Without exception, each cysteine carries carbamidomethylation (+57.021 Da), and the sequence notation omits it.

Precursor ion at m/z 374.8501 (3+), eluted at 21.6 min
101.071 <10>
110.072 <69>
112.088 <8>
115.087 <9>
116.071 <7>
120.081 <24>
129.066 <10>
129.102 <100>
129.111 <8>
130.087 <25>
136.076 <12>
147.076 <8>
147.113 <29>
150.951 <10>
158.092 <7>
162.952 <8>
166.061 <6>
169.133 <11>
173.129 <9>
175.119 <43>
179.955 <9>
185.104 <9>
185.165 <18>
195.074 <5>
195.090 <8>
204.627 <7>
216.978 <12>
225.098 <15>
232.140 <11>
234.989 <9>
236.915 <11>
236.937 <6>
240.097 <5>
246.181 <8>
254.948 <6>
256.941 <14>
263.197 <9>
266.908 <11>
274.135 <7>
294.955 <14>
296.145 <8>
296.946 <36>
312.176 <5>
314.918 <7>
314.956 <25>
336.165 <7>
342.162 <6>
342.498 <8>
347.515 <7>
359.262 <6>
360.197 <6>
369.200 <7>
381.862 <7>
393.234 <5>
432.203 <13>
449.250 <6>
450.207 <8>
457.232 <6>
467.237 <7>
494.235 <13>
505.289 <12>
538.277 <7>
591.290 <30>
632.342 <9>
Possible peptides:
  QQM[Oxidation]KPTW[Dioxidation]R | 0.40
Observed mass: 1121.528 Da
Explained peaks: 175.119 [y1 +R] | 494.235 [y3 +TW[Dioxidation]] | 591.290 [y4 +P] | 296.145 [y4²⁺] | 360.197 [y5²⁺ +K] | 158.092 [y1-NH3] | 240.097 [b2-NH3] | 101.071 [a1] | 112.088 [immonium R-NH3]

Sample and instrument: The sample comes from Homo sapiens. Sample details: strain: VCaP; material: prostate cancer cell line. Peptides were generated by digestion with trypsin. Recorded with HCD fragmentation (instrument: Q Exactive Plus).